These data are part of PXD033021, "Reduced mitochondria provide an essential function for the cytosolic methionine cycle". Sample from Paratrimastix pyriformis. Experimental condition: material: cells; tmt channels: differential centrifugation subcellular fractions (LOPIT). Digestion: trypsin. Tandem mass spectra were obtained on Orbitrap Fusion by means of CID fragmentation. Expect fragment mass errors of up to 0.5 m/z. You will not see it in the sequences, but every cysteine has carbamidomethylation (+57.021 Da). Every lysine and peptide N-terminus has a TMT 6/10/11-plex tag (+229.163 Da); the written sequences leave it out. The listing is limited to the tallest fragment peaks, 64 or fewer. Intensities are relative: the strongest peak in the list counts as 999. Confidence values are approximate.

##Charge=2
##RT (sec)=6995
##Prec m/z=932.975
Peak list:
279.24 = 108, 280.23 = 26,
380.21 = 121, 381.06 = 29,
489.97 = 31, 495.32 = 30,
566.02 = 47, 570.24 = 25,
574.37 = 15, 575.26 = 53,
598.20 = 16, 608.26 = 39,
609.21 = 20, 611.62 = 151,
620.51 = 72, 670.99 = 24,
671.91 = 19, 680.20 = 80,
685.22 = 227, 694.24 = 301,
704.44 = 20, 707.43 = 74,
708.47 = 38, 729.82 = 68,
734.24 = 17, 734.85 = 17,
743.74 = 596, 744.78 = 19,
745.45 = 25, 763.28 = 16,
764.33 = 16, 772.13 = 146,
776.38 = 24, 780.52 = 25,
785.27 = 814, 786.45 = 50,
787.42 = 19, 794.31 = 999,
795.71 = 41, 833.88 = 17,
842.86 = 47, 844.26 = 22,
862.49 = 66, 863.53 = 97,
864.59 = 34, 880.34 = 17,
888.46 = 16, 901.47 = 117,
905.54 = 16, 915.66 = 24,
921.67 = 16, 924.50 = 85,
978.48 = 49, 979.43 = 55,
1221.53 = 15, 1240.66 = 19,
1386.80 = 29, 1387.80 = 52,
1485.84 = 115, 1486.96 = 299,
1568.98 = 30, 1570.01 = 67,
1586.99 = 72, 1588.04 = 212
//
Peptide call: HGALVGVDCTFVTPY, probability 99%
Mods: only the fixed ones
Elemental formula: C82[13C]4H130N19[15N]O24S
Monoisotopic mass: 1863.9392 Da
Species: Paratrimastix pyriformis
Neutral mass: 1863.935 Da
Residues the ladder does not order: H1-A3, L4-V5, G6-V7, C9-F11, P14-Y15
Fragment matches:
279.24  y2
380.21  y3
381.06  y3 isotope
489.97  b8++
495.32  b3
611.62  b10-H2O++
694.24  b11++
707.43  b5
708.47  b5 isotope
743.74  b12++
794.31  b13++
863.53  b7
864.59  b7 isotope
978.48  b8
1386.80  b11
1485.84  b12
1568.98  b13-H2O
1586.99  b13